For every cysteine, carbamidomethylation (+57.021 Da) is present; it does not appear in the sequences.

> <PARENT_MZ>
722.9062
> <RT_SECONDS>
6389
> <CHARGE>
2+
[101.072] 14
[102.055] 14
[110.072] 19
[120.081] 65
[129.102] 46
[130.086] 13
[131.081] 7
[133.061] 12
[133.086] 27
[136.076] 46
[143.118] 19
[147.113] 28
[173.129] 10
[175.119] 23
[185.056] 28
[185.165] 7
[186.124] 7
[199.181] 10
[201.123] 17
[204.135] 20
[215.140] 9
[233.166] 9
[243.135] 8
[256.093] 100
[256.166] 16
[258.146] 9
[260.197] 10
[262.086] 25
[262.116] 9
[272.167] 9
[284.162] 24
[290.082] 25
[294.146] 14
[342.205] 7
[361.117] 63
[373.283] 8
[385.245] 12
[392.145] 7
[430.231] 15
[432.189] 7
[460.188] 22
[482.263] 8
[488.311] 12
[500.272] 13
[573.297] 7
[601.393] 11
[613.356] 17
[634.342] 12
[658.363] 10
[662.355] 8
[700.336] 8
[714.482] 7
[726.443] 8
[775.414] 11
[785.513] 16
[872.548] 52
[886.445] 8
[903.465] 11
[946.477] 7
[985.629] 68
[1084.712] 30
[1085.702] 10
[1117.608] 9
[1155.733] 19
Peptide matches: no confident match
Precursor neutral mass: 1443.798 Da

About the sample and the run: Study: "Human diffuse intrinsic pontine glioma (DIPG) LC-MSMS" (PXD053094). Species: Homo sapiens. Experimental condition: material: anti-Flag immunoprecipitate from whole-cell lysate; extract: Flag affinity pull-down, SDS-PAGE gel bands. The protease here was trypsin. How were the spectra acquired? On Q Exactive HF, using HCD.